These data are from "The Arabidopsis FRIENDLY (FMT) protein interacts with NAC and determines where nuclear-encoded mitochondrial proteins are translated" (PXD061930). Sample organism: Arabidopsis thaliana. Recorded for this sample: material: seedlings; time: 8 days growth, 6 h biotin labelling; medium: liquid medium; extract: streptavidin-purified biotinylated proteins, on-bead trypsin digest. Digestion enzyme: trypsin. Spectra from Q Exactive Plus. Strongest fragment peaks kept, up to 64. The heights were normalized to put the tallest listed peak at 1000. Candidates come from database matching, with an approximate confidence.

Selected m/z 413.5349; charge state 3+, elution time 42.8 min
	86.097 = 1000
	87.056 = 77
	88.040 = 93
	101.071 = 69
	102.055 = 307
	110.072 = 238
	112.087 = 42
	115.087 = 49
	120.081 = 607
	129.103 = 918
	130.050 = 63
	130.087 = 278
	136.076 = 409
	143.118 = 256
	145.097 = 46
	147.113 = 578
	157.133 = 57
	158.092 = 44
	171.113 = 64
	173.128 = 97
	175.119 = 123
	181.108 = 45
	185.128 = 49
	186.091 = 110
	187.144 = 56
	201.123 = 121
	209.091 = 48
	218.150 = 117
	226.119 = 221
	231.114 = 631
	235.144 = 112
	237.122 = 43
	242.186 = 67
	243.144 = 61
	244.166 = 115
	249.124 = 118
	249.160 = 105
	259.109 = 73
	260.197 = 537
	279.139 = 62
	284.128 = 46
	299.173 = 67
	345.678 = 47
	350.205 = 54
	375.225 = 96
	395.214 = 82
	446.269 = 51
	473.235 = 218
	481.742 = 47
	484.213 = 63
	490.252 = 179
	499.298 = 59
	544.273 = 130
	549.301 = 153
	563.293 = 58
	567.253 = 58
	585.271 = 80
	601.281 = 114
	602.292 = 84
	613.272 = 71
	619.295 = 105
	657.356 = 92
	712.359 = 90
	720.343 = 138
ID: EFNKTEDDLK, 0.99
Modified residues: none
Molecular formula: C53H83N13O21
Theoretical neutral mass: 1237.5826 Da
Precursor mass error: +0.2 ppm
Matched intensity: 55%
Bond coverage: 7 of 9
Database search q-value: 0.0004
Observed mass: 1237.583 Da
Order taken from the database: E1-F2, N3-K4
Fragment assignments: 86.097 [immonium L/I], 129.103 [y(1)-H2O], 120.081 [immonium F], 147.113 [y(1)], 260.197 [y(2)], 102.055 [a(1)], 130.087 [y(1)-NH3], 473.235 [y(8)-NH3²⁺], 490.252 [y(4)], 720.343 [y(6)], 249.124 [a(2)], 601.281 [y(5)-H2O], 619.295 [y(5)], 375.225 [y(3)], 88.040 [immonium D], 602.292 [b(5)-H2O], 87.056 [immonium N], 259.109 [b(2)-H2O], 242.186 [y(2)-H2O], 243.144 [int(NK)], 481.742 [y(8)²⁺]